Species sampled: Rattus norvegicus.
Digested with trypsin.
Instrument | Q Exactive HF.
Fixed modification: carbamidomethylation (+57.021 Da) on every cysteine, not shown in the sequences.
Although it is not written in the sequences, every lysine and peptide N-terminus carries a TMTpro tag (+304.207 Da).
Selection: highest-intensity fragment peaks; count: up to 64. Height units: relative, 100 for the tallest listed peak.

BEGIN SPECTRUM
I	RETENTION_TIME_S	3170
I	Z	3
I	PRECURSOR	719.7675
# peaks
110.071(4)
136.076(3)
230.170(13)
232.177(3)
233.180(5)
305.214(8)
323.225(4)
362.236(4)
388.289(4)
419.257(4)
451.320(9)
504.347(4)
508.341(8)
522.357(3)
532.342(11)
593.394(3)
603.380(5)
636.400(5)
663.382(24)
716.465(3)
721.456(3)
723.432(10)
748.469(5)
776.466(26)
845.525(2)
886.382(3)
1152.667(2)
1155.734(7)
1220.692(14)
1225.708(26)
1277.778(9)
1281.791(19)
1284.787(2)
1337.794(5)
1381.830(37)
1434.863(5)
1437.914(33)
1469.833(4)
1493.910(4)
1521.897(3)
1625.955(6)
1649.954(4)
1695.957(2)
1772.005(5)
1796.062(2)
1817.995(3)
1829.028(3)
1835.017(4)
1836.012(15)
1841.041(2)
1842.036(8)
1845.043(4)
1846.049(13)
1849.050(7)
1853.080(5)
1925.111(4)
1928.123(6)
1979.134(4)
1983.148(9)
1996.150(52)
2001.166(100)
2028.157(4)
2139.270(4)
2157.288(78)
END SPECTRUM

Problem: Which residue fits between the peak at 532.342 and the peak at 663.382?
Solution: The observed gap, 131.040, agrees with the residue mass of methionine (M), 131.040.

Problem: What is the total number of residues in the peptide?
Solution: Number of residues: 12.

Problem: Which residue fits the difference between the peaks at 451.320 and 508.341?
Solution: Subtraction gives 57.021, which matches the residue mass of glycine (G) (57.021).

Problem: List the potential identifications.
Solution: GGIMLPEKSQGK
Estimated confidence: secure, 99%

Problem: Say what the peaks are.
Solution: 451.320 y1+; 508.341 y2+; 636.400 y3+; 723.432 y4+; 1155.734 y5+; 1284.787 y6+; 1381.830 y7+; 1625.955 y9+; 1796.062 y11+; 362.236 b1+; 419.257 b2+; 532.342 b3+; 663.382 b4+; 776.466 b5+; 1434.863 b8+; 1521.897 b9+; 1649.954 b10+; 504.347 a3+; 748.469 a5+; 1493.910 a9+; 2157.288 parent+; 305.214 intact tag
Likely interfering peptide: GLQIQAAK, charge 2, m/z 718.96; its peaks: 522.357 y2+; 593.394 y3+; 603.380 b3+; 716.465 b4+; 721.456 y4+